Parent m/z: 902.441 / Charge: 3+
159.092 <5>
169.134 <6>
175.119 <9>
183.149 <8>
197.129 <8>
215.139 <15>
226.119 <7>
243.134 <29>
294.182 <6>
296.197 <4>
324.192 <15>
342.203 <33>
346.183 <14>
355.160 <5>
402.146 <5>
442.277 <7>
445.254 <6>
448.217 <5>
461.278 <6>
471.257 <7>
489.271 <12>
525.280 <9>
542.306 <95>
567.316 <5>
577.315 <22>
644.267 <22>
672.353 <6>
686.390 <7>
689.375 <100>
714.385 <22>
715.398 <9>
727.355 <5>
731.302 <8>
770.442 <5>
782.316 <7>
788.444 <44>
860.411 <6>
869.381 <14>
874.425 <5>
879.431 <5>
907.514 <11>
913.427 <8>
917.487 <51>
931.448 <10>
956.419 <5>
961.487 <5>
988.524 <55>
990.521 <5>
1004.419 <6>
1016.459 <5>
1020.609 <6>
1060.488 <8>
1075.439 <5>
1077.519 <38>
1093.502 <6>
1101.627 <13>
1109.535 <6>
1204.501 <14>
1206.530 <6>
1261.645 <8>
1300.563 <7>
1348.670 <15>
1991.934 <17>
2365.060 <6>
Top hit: EIVFPGAPGSC[+57.0215]LESC[+57.0215]LAEVFPVGNR
Certainty: 99%
PTMs: carbamidomethylation on C11 and carbamidomethylation on C15 | Calculated monoisotopic mass: 2704.2989 Da | Intensity explained: 67% | Backbone bonds with an ion: 14 of 24 | Observed mass: 2704.301 Da | Order not shown by the fragments: E1-I2, P5-A7, P8-E13, C15-L16, G23-N24
Identified fragments: 169.13 (internal PV-CO); 175.12 (y1); 197.13 (internal PV); 215.14 (a2); 226.12 (internal PGA); 243.13 (b2); 324.19 (b3-H2O); 342.20 (b3); 346.18 (y3); 402.15 (internal PGSC[+57.0215]); 445.25 (y4); 461.28 (a4); 471.26 (b4-H2O); 489.27 (b4); 525.28 (y5-NH3); 542.31 (y5); 644.27 (internal PGSC[+57.0215]LE); 672.35 (y6-NH3); 686.39 (a7); 689.38 (y6); 714.39 (b7); 788.44 (y7); 917.49 (y8); 988.52 (y9); 1261.65 (y11); 1348.67 (y12); 1991.93 (y18)

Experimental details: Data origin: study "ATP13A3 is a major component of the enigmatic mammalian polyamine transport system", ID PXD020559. The origin of the sample is Cricetulus griseus. Sample details: strain: CHO cells; material: cells; extract: membrane fraction. Proteins were proteolysed with trypsin. Data were collected on Q Exactive HF. Charge deconvolution was applied to those fragments whose charge was readable.